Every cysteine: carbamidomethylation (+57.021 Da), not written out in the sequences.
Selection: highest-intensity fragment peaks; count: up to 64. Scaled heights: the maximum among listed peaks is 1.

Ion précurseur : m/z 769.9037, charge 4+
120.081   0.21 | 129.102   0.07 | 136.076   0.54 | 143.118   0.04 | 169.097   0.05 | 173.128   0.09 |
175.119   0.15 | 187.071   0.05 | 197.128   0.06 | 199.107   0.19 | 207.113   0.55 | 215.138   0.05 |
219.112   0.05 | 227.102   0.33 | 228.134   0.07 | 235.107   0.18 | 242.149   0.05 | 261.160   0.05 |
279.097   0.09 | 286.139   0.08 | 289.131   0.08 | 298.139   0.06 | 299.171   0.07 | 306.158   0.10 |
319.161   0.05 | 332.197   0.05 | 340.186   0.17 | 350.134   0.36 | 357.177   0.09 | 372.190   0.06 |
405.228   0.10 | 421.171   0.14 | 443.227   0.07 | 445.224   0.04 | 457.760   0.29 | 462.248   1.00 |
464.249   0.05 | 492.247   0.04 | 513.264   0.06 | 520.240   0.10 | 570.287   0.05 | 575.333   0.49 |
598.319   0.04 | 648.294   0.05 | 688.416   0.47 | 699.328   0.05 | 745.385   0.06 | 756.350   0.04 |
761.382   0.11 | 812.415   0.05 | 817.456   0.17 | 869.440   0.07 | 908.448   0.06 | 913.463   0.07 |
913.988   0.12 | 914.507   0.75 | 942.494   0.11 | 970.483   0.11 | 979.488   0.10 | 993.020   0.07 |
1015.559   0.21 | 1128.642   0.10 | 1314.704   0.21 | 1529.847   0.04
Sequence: AYDAVQLFALTGPAESKGEITPELLGVMR (prob. 99%)
Precursor mass error: -3.0 ppm
Cleavages seen: 22 of 28
Protein match: Guanine nucleotide-binding protein G(z) subunit alpha (GNAZ, P19086)
Protein's organism: Homo sapiens
Fragment assignments:
Imm-F: 120.081
Imm-Y: 136.076
internal PA: 169.097
y_1: 175.119
internal DA: 187.071
internal LT-H2O: 197.128
internal TP: 199.107
a_2: 207.113
internal LT: 215.138
internal FA: 219.112
internal PE: 227.102
internal VQ: 228.134
b_2: 235.107
internal QL: 242.149
internal LF: 261.160
internal YD: 279.097
internal DAV: 286.139
y_2-NH3: 289.131
internal PAE: 298.139
internal AVQ: 299.171
y_2: 306.158
internal LFA: 332.197
internal PEL: 340.186
b_3: 350.134
y_3: 405.228
b_4: 421.171
y_4-NH3: 445.224
y_8++: 457.760
y_4: 462.248
a_5: 492.247
internal PAESK: 513.264
b_5: 520.240
internal PAESKG: 570.287
y_5: 575.333
b_6: 648.294
y_6: 688.416
b_7: 761.382
y_7: 817.456
b_8: 908.448
y_17++: 913.988
y_8: 914.507
y_18++: 942.494
b_9: 979.488
y_19++: 993.020
y_9: 1015.559
y_10: 1128.642
y_12: 1314.704

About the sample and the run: Sample origin: Homo sapiens. The digesting enzyme was trypsin. Ion dissociation was performed by HCD.